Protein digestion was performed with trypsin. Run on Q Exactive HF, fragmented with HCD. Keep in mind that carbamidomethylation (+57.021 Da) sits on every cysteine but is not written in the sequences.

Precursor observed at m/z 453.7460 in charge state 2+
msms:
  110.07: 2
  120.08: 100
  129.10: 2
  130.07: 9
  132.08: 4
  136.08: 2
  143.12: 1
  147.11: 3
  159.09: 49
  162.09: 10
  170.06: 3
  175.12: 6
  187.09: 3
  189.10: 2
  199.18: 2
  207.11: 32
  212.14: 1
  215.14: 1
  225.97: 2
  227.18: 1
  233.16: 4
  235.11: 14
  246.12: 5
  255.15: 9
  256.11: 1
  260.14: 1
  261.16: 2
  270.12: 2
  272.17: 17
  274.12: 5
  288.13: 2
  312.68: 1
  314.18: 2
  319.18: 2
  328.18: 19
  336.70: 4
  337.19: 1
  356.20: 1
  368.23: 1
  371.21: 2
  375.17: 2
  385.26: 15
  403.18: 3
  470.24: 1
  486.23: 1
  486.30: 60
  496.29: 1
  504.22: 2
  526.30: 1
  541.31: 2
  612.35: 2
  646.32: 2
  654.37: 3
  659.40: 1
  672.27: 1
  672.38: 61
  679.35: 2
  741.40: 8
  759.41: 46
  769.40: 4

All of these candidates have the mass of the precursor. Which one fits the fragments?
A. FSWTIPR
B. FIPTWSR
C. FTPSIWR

Option A: FSWTIPR.

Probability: 99%
Fragment annotation: 120.08 [imm(F)], 159.09 [imm(W)], 175.12 [y1], 207.11 [a2], 215.14 [internal TI], 235.11 [b2], 246.12 [internal SW-CO], 255.15 [y2-NH3], 256.11 [internal SW-H2O], 260.14 [internal WT-CO], 270.12 [internal WT-H2O], 272.17 [y2], 274.12 [internal SW], 288.13 [internal WT], 328.18 [y5-NH3²⁺], 336.70 [y5²⁺], 368.23 [y3-NH3], 371.21 [y6-H2O²⁺], 375.17 [internal SWT], 385.26 [y3], 403.18 [b3-H2O], 486.30 [y4], 504.22 [b4-H2O], 654.37 [y5-H2O], 672.38 [y5], 741.40 [y6-H2O], 759.41 [y6]